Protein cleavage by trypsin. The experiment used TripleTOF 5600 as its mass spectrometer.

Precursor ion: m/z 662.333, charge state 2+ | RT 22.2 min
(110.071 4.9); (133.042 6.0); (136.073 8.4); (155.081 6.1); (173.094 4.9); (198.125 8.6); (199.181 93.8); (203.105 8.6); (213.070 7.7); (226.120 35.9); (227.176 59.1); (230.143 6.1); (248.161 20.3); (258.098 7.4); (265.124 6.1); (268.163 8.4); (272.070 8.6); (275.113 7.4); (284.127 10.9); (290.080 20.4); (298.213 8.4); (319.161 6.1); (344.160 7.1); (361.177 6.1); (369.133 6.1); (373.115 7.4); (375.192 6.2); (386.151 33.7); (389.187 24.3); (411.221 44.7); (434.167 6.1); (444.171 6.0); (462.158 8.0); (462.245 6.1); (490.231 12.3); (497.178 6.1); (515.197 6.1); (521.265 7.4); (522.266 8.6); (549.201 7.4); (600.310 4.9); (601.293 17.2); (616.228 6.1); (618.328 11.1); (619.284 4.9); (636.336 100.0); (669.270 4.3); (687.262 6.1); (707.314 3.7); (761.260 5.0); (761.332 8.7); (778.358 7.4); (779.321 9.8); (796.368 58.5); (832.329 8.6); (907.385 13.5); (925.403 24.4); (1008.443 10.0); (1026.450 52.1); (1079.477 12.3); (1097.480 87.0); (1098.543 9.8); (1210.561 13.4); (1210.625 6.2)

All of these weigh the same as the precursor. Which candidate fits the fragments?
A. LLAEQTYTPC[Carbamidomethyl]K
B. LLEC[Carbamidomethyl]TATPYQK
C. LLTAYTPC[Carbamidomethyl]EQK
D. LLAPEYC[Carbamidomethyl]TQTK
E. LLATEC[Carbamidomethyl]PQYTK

Answer: E
Matched b and y ions per candidate: 5 for A, 4 for B, 4 for C, 6 for D and 10 for E.

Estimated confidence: 0.99
Annotation:
636.336  y_5
199.181  a_2
1097.480  y_9
227.176  b_2
796.368  y_6
1026.450  y_8
411.221  y_3
226.120  int PQ
386.151  int C[Carbamidomethyl]PQ
925.403  y_7
290.080  int EC[Carbamidomethyl]
248.161  y_2
907.385  y_7-18
1210.561  y_10
490.231  int PQYT
1079.477  y_9-18
618.328  y_5-18
1008.443  y_8-18
522.266  y_4-17
198.125  int PQ-28
272.070  int EC[Carbamidomethyl]-18
136.073  Imm-Y
298.213  b_3
778.358  y_6-18
521.265  y_4-18
133.042  Imm-C(cam)